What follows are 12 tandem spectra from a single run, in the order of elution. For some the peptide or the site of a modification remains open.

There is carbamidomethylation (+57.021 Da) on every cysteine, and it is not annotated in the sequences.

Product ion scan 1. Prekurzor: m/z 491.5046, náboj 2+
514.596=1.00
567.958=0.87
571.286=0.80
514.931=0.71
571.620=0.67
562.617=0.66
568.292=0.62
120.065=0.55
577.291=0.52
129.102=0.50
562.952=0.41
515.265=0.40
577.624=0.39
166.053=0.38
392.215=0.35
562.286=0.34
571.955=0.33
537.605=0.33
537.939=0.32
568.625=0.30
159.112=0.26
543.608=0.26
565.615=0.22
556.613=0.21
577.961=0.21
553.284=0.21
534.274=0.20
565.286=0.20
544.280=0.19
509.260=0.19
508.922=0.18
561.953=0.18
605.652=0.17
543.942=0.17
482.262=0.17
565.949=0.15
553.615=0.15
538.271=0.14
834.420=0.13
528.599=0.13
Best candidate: no confident match

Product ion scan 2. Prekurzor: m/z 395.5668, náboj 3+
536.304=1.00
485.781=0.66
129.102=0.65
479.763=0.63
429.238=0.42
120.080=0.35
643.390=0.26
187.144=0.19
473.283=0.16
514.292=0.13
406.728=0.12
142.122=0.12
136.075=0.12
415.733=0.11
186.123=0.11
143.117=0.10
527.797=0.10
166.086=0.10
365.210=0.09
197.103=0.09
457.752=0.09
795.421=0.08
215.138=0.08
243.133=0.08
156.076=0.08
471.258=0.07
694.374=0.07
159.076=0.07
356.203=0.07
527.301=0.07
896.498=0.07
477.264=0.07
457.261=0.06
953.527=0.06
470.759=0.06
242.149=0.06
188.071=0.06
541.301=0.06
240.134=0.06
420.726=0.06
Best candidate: ITGGGRGIGRQL
Assignment confidence: 0.99
Modified residues: none
Formula: C49H89N19O15
Bonds covered: 5 of 11
Source protein: Short-chain dehydrogenase/reductase 3 (DHRS3, O75911)
Location: 43-54
Protein's organism: Homo sapiens
Ions assigned:
y4	473.283
y6	643.390
y10^2	485.781
y11^2	536.304
b2	215.138
b11^2	527.301
y2-H2O	242.149
y2-NH3	243.133
y9-NH3	896.498
y10-NH3	953.527
y10-NH3^2	477.264
y11-NH3^2	527.797
a2	187.144
int. TG	159.076

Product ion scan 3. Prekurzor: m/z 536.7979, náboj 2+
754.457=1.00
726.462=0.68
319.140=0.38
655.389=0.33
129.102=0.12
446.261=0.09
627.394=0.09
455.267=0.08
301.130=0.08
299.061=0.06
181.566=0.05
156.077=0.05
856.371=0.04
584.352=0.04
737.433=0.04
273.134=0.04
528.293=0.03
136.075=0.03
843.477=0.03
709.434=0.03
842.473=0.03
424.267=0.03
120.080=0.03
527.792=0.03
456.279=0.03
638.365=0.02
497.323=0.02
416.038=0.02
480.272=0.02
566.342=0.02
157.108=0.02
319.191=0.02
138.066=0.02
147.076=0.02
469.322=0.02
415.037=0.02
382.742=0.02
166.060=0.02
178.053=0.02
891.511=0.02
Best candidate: RQIVSAVHY
Assignment confidence: 0.95
Modified residues: none
Formula: C48H77N15O13
Bonds covered: 5 of 8
Ions assigned:
y2	319.140
b4	497.323
b5	584.352
b6	655.389
b7	754.457
b8	891.511
b8^2	446.261
y2-H2O	301.130
b5-H2O	566.342
b6-NH3	638.365
b6-H2O^2	319.191
b7-NH3	737.433
a4	469.322
a6	627.394
a7	726.462
prec-H2O^2	527.792
imm(Y)	136.075

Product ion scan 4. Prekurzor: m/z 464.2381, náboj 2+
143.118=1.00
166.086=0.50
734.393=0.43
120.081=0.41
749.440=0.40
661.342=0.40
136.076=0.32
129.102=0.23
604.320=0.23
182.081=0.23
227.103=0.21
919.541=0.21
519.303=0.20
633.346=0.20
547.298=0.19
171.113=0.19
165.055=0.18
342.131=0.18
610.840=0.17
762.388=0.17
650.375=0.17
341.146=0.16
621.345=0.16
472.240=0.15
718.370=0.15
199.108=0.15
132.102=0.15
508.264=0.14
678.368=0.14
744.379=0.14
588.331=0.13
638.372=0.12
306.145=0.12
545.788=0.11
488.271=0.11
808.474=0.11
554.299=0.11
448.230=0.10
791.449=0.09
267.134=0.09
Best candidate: YRGAVGGTF
Assignment confidence: 0.98
Modified residues: none
Formula: C42H62N12O12
Bonds covered: 5 of 8
Source protein: Bifunctional coenzyme A synthase (COASY, Q13057)
Location: 192-200
Protein's organism: Homo sapiens
Ions assigned:
y1	166.086
y2	267.134
b4	448.230
b5	547.298
b6	604.320
b7	661.342
b8	762.388
y3-H2O	306.145
b8-H2O	744.379
a5	519.303
a7	633.346
a8	734.393
imm(F)	120.081
imm(Y)	136.076

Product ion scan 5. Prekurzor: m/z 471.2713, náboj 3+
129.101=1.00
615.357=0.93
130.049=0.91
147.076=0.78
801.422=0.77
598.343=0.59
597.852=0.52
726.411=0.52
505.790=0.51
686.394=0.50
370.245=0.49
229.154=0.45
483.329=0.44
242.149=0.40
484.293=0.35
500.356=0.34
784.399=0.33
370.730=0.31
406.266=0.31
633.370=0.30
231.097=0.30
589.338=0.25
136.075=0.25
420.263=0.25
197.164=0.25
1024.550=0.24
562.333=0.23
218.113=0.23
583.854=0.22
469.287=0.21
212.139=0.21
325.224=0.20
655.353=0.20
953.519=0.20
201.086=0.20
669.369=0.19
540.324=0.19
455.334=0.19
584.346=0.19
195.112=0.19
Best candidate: unknown

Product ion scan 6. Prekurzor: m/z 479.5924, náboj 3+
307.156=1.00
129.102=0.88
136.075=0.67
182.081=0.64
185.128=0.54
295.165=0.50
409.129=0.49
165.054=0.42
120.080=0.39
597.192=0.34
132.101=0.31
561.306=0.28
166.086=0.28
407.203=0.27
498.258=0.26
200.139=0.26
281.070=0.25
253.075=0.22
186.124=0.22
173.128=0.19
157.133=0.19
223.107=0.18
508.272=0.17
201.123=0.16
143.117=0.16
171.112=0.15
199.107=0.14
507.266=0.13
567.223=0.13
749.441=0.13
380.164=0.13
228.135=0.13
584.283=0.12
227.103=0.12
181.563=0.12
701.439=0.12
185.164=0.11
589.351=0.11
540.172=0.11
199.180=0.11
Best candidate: unknown

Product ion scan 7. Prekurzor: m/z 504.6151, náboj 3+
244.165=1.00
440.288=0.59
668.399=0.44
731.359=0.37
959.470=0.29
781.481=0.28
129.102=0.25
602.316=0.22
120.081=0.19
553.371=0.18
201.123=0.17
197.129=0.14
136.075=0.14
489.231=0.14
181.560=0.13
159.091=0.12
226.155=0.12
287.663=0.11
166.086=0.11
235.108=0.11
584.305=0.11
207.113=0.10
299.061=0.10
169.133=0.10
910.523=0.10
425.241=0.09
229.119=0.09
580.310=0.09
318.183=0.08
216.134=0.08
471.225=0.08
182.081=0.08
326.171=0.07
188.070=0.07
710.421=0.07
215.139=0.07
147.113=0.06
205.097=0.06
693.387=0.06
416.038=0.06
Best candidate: SKEGSIEIDIPVPK
Assignment confidence: 0.90
Modified residues: none
Formula: C67H114N16O23
Bonds covered: 9 of 13
Ions assigned:
y1	147.113
y2	244.165
y4	440.288
y5	553.371
y6	668.399
y7	781.481
y8	910.523
b2	216.134
b5	489.231
b6	602.316
b7	731.359
b9	959.470
y1-H2O	129.102
y2-H2O	226.155
b5-H2O	471.225
b6-H2O	584.305
int. PV-CO	169.133
int. PV	197.129
int. SI	201.123
int. ID	229.119
int. DIP	326.171
int. DIPV	425.241

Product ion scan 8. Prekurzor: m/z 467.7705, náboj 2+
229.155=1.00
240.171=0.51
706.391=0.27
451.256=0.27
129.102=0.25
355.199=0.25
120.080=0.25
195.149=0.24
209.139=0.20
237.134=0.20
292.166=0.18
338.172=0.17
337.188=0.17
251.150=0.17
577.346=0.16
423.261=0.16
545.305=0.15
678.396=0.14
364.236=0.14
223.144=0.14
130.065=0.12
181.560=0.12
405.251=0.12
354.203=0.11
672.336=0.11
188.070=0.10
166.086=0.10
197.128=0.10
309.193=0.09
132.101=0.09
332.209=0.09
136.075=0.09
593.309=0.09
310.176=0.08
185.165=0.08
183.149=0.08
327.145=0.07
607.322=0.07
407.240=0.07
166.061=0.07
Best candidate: HVLGLGEPL
Assignment confidence: 0.90
Modified residues: none
Formula: C43H71N11O12
Bonds covered: 5 of 8
Source protein: Nurim (NRM, Q8IXM6)
Location: 173-181
Protein's organism: Homo sapiens
Ions assigned:
y1	132.101
y2	229.155
b2	237.134
b4	407.240
b6	577.346
b7	706.391
b3-H2O	332.209
a2	209.139
a7	678.396

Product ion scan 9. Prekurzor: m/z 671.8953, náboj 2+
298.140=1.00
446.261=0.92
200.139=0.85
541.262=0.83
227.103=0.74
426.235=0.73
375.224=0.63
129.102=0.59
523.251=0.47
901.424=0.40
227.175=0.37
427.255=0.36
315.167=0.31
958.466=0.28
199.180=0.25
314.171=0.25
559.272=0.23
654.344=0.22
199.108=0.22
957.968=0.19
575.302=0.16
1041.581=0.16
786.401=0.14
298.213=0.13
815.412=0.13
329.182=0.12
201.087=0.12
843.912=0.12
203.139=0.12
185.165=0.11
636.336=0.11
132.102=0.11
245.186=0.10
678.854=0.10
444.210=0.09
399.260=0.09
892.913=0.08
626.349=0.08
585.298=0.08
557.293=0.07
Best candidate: LLVTEKLEDVAL
Assignment confidence: 0.70
Ions assigned:
y1	132.102
y2	203.139
b2	227.175
b7^2	399.260
b9	1041.581
a2	199.180

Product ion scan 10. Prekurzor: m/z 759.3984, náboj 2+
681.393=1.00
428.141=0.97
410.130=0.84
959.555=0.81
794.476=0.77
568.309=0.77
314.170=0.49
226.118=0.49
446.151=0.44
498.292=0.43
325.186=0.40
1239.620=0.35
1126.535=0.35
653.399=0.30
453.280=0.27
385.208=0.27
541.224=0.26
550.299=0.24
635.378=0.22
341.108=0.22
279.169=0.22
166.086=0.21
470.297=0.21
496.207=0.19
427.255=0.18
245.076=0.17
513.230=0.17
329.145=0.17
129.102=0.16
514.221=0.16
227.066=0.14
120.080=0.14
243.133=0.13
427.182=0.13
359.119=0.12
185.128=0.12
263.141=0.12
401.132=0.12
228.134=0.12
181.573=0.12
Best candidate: EDNSIPQVKDIIF
Assignment confidence: 0.99
Modified residues: none
Formula: C68H108N16O23
Bonds covered: 8 of 12
Source protein: Pyruvate dehydrogenase E1 component subunit beta, mitochondrial (PDHB, P11177)
Location: 339-351
Protein's organism: Homo sapiens
Ions assigned:
y1	166.086
y2	279.169
y5	635.378
y8	959.555
b2	245.076
b3	359.119
b4	446.151
b10	1126.535
b11	1239.620
b2-H2O	227.066
b3-H2O	341.108
b4-H2O	428.141
b5-H2O	541.224
int. PQV	325.186
int. PQVK	453.280
int. KDII	470.297
int. PQVKD	568.309
int. PQVKDI	681.393
imm(F)	120.080

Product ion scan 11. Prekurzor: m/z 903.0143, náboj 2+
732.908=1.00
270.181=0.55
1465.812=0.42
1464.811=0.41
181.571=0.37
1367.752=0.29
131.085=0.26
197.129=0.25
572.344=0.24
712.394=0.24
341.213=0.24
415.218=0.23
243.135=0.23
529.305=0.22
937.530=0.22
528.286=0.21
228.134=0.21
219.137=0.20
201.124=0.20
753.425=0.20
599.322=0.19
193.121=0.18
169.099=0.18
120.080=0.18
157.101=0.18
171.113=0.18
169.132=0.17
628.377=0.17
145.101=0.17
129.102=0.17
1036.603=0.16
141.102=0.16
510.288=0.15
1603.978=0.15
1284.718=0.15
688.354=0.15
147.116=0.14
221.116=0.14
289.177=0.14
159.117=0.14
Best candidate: LGVAPPSFVAIKAGTTLY
Assignment confidence: 0.90
Modified residues: none
Formula: C86H137N19O23
Bonds covered: 6 of 17
Source protein: Transmembrane protein 41B (TMEM41B, Q5BJD5)
Location: 235-252
Protein's organism: Homo sapiens
Ions assigned:
y9	937.530
y10	1036.603
y13	1367.752
y14	1464.811
y14^2	732.908
b2	171.113
b3	270.181
y10-NH3^2	510.288
int. GVA	228.134
int. PPSFVA	599.322
imm(F)	120.080
y14 iso1	1465.812

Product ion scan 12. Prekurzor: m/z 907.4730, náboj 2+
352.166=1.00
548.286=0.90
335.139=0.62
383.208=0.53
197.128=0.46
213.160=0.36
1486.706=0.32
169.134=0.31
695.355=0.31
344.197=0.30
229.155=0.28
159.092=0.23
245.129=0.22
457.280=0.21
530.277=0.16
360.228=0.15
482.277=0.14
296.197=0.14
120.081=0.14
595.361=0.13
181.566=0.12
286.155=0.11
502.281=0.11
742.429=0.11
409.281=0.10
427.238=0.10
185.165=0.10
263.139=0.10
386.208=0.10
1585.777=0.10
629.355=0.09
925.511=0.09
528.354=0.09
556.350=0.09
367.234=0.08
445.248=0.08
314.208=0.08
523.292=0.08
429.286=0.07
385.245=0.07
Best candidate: RIVGELEQMVSEDVPL
Assignment confidence: 0.25
Not ruled out: LSLEDEVSGAGSRQRPL 0.10
Ions assigned for the leading candidate:
y2	229.155
b8	925.511
b13	1486.706
b14	1585.777

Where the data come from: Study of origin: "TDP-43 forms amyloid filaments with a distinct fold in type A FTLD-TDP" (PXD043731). Sample species: Homo sapiens. The digestion used chymotrypsin. Mass spectrometer Orbitrap Eclipse, fragmentation HCD.